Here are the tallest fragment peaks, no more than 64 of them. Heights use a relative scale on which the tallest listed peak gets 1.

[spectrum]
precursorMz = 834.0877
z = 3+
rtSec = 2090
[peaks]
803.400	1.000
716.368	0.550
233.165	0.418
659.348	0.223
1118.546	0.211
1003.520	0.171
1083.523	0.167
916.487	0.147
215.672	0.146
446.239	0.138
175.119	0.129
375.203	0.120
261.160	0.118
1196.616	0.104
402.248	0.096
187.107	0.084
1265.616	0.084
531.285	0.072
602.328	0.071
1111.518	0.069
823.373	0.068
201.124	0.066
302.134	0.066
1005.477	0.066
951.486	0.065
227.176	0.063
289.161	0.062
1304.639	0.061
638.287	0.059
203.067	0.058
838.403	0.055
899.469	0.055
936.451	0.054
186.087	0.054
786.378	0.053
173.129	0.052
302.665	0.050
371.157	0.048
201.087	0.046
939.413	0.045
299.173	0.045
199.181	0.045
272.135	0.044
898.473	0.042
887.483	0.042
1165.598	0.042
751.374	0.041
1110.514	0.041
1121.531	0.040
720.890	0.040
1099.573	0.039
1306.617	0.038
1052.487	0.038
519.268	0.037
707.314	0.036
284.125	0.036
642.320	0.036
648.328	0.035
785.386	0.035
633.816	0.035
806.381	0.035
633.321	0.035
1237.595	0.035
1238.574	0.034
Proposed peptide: FINAIDGHSGAISVDSLSGGAEINR (secure, 99%)
Modifications: none
Molecular formula: C106H170N32O38
Protein: dynamin GTPase (EmuJ_000105900, A0A087VYT3)
Protein positions: 341-365
Taxon: Echinococcus multilocularis
Stretches of unproven order: F1-I2, I5-A11
Assignments: 175.119 y1 | 289.161 y2 | 402.248 y3 | 531.285 y4 | 602.328 y5 | 659.348 y6 | 716.368 y7 | 803.400 y8 | 916.487 y9 | 1003.520 y10 | 1118.546 y11 | 1304.639 y13 | 261.160 b2 | 375.203 b3 | 446.239 b4 | 1083.523 b11 | 1196.616 b12 | 642.320 b13++ | 272.135 y2-NH3 | 785.386 y8-H2O | 786.378 y8-NH3 | 898.473 y9-H2O | 899.469 y9-NH3 | 1265.616 b13-H2O | 633.321 b13-H2O++ | 633.816 b13-NH3++ | 233.165 a2 | 173.129 internal IS-CO | 186.087 internal NA | 187.107 internal SV | 201.087 internal AE | 201.124 internal IS | 203.067 internal DS | 284.125 internal SVD-H2O | 299.173 internal INA | 302.134 internal SVD

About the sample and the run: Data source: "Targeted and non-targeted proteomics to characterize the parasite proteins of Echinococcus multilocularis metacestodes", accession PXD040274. organism=Echinococcus multilocularis. Sample details: material: metacestode vesicle tissue; method: nanoLC C18, Q Exactive, data-dependent label-free. Digestion was done with trypsin. Ions fragmented via HCD.